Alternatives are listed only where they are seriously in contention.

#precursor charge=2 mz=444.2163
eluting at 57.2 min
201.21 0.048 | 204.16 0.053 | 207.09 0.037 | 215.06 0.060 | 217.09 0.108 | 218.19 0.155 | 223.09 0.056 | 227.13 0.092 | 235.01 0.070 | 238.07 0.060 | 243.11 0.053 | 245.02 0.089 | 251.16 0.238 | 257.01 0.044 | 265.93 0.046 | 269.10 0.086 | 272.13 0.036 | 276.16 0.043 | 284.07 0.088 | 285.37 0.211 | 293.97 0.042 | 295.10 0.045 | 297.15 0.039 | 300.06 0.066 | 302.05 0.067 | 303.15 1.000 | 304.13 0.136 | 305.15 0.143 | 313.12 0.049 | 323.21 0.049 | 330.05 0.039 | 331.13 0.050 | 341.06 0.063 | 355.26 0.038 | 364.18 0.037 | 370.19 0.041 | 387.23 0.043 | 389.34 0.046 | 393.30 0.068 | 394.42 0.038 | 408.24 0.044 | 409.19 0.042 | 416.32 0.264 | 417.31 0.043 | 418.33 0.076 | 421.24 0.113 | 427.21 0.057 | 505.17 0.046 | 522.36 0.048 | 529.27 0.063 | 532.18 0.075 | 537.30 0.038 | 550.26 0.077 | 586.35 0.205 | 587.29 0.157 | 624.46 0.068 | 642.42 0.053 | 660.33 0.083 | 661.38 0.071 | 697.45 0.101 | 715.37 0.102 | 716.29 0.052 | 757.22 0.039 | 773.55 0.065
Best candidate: GDEGLIHF - almost certain, 99%
Mass error: -0.5 ppm
Explained intensity: 36%
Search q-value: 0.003
Neutral mass: 886.418 Da
Termini: one end was not made by the enzyme
Stretches of unproven order: G1-D2, H7-F8
Fragment matches: 284.07 is b3-H2O; 302.05 is b3; 303.15 is y2; 341.06 is b4-H2O; 416.32 is y3; 417.31 is y3+i; 529.27 is y4; 586.35 is y5; 697.45 is y6-H2O; 715.37 is y6; 716.29 is y6+i

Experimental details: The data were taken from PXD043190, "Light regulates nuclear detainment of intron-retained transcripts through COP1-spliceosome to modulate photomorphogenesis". The sample comes from Arabidopsis thaliana. Sample conditions: genotype: DCS5 overexpression (YFP tag); treatment: immunoprecipitation bait DCS5 (YFP tag). Protein cleavage by trypsin. Data were collected with HCD fragmentation on Orbitrap Fusion. Fragments were measured at unit resolution, so match them within 0.5 m/z.